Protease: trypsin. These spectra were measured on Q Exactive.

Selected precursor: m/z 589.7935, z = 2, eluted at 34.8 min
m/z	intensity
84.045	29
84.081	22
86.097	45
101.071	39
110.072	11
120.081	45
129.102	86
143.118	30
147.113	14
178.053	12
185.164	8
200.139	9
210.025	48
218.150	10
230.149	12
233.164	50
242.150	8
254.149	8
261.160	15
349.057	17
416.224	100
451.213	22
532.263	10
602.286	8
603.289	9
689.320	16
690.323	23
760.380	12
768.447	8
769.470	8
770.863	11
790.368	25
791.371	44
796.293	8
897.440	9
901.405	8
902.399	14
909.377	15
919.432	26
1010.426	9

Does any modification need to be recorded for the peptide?
No, none.

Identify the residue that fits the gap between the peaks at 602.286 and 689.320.
The peaks are 87.034 apart, matching serine (S) with residue mass 87.032.

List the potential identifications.
FLQTSADPSGR (confidence 0.99)

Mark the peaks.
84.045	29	imm Q-17
84.081	22	?
86.097	45	imm L/I
101.071	39	imm Q
110.072	11	?
120.081	45	imm F
129.102	86	?
143.118	30	?
147.113	14	?
178.053	12	?
185.164	8	?
200.139	9	?
210.025	48	?
218.150	10	?
230.149	12	?
233.164	50	a2
242.150	8	?
254.149	8	?
261.160	15	b2
349.057	17	?
416.224	100	y4
451.213	22	?
532.263	10	?
602.286	8	y6
603.289	9	?
689.320	16	y7
690.323	23	?
760.380	12	?
768.447	8	?
769.470	8	?
770.863	11	?
790.368	25	y8
791.371	44	?
796.293	8	?
897.440	9	?
901.405	8	y9-17
902.399	14	?
909.377	15	?
919.432	26	?
1010.426	9	?